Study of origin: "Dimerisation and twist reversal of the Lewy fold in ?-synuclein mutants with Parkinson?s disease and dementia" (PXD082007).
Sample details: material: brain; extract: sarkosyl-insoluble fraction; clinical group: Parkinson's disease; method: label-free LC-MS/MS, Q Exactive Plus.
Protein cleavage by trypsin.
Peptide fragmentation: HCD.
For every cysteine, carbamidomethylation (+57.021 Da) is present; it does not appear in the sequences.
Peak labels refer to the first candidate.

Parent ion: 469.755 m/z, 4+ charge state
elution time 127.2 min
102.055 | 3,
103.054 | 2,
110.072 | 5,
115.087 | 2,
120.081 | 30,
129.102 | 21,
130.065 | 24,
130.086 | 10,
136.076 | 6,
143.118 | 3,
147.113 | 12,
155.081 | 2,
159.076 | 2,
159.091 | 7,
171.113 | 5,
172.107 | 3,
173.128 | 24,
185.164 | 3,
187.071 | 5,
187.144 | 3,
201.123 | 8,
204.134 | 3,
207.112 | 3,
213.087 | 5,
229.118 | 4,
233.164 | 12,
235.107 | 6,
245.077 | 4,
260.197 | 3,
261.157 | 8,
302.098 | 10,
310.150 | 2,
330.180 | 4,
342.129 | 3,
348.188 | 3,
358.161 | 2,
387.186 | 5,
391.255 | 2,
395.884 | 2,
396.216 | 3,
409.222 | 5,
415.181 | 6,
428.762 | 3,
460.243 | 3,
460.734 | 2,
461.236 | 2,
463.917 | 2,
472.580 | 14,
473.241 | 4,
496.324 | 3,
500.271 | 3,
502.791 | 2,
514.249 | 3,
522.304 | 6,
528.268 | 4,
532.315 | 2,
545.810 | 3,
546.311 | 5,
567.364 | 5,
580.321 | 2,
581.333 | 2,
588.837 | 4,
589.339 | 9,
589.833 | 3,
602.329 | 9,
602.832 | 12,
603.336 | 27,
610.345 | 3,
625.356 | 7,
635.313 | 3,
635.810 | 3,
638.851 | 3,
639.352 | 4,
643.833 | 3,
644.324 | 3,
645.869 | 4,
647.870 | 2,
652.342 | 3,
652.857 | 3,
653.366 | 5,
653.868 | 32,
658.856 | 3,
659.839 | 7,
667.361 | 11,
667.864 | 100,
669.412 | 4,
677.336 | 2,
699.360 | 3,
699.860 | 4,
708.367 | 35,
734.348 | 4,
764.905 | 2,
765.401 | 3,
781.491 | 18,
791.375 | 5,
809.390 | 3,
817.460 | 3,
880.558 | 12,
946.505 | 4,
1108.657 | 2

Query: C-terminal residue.
Residue: lysine (K).

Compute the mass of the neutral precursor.
The expression (m/z − 1.00728) × 4 evaluates to 1874.991 Da.

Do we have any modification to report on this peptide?
The answer is no.

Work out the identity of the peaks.
mz,ion
147.113,y1
817.460,y6
946.505,y7
602.329,y9²⁺
659.839,y10²⁺
708.367,y11²⁺
472.580,y11³⁺
764.905,y12²⁺
261.157,b2
348.188,b3
129.102,y1-H2O
130.086,y1-NH3
699.360,y11-H2O²⁺
699.860,y11-NH3²⁺
330.180,b3-H2O
233.164,a2
342.129,PDE internal
387.186,EKE internal
102.055,imm(E)
120.081,imm(F)
159.091,imm(W)
602.832,y9²⁺ isotope
765.401,y12²⁺ isotope

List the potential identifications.
#1 IFSIPDEKETRLWNK [high]
Likely also present: LGEDIVITAHVLK, 3+, precursor 469.94. Ions: b2 171.113, y2 260.197, b4 415.181, y4 496.324, b5 528.268, y7 781.491, y8 880.558